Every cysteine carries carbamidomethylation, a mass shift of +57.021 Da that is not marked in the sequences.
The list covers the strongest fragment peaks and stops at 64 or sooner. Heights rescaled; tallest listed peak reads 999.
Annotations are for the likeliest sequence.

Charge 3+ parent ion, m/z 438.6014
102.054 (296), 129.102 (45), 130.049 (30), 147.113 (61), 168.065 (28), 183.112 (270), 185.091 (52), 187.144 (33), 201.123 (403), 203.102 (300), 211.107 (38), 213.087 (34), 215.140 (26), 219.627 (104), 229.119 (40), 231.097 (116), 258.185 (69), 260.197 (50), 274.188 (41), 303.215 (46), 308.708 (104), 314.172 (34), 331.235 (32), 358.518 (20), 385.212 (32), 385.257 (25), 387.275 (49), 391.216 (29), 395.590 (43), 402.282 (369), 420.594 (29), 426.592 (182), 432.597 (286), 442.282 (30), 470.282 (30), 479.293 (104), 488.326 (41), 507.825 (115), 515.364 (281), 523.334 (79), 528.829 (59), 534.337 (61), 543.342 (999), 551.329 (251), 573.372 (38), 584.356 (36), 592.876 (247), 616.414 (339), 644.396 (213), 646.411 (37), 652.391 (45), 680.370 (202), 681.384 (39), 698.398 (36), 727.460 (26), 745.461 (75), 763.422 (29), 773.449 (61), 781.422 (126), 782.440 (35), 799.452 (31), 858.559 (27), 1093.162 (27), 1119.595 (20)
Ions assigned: y1 at 147.11 | y2 at 303.22 | y3 at 402.28 | y4 at 515.36 | y4++ at 258.19 | y5 at 616.41 | y5++ at 308.71 | y6 at 745.46 | y8++ at 507.83 | y9++ at 543.34 | y10++ at 592.88 | y10+++ at 395.59 | b2 at 229.12 | y1-H2O at 129.10 | y3-NH3 at 385.26 | y9-H2O++ at 534.34 | b2-H2O at 211.11 | b4-H2O++ at 219.63 | b5-H2O at 551.33 | b6-H2O at 680.37 | b7-H2O at 781.42 | b7-H2O++ at 391.22 | a1 at 102.05 | a2 at 201.12 | precursor-H2O+++ at 432.60 | TL-CO internal at 187.14 | ET-CO internal at 203.10 | ET-H2O internal at 213.09 | TL internal at 215.14 | ET internal at 231.10
Top candidate: EVARLETLVRK
Probability: 99%
PTMs: none
Formula: C57H104N18O17
Monoisotopic mass: 1312.7827 Da
Precursor mass error: -0.2 ppm
Share of listed intensity explained: 73%
From protein: Nuclear mitotic apparatus protein 1 (NUMA1, Q14980)
Position in protein: 915-925

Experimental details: Sample species: Homo sapiens. The sample was digested using trypsin. Fragmentation was done with HCD.